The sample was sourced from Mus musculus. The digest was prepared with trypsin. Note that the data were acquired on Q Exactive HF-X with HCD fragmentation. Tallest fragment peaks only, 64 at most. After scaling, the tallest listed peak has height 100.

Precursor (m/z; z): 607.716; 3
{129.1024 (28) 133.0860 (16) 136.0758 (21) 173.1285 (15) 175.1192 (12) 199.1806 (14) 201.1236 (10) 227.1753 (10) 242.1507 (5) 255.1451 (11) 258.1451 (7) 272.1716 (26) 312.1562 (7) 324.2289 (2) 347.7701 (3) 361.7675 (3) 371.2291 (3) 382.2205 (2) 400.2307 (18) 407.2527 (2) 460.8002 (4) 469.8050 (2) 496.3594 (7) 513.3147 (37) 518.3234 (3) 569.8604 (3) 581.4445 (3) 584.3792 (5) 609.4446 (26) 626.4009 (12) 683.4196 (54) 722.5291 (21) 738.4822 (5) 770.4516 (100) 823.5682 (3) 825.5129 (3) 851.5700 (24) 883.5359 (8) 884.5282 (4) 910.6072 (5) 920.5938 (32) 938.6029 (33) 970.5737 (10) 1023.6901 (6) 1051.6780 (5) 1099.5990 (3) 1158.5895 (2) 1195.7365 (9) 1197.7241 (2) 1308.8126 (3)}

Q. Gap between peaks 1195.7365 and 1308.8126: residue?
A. Gap of 113.0761 observed, consistent with residue mass 113.0841 for leucine or isoleucine (L/I).

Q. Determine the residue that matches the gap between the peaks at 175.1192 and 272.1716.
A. gap=97.0524; residue=proline (P); residue mass=97.0528

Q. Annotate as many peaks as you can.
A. y1 (175.1192), y2 (272.1716), y3 (400.2307), y4 (513.3147), y5 (626.4009), y6 (683.4196), y7 (770.4516), y8 (883.5359), y9 (970.5737), b4 (496.3594), b5 (609.4446), b6 (722.5291), b6++ (361.7675), b7 (851.5700), b8 (938.6029), b8++ (469.8050), b9 (1051.6780), b10++ (569.8604), b11 (1195.7365), b12 (1308.8126), y2-NH3 (255.1451), y3-H2O (382.2205), b8-H2O (920.5938), b8-H2O++ (460.8002), a8 (910.6072), a9 (1023.6901), int(SI-CO) (173.1285), int(LL-CO) (199.1806), int(SI) (201.1236), int(LL) (227.1753), int(LQ) (242.1507), int(ISG) (258.1451), int(ISGL) (371.2291)

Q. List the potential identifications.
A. LRLLLLESISGLLQPR
Match confidence: confident

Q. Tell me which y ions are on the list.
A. y1, y2, y3, y4, y5, y6, y7, y8 and y9.

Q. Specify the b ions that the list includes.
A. b4, b5, b6, b7, b8, b9, b10, b11 and b12.

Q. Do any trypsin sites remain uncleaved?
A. Total missed: 1 (after R2).

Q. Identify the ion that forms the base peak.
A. m/z 770.4516: y7, the last 7 residues (SGLLQPR), charge 1+.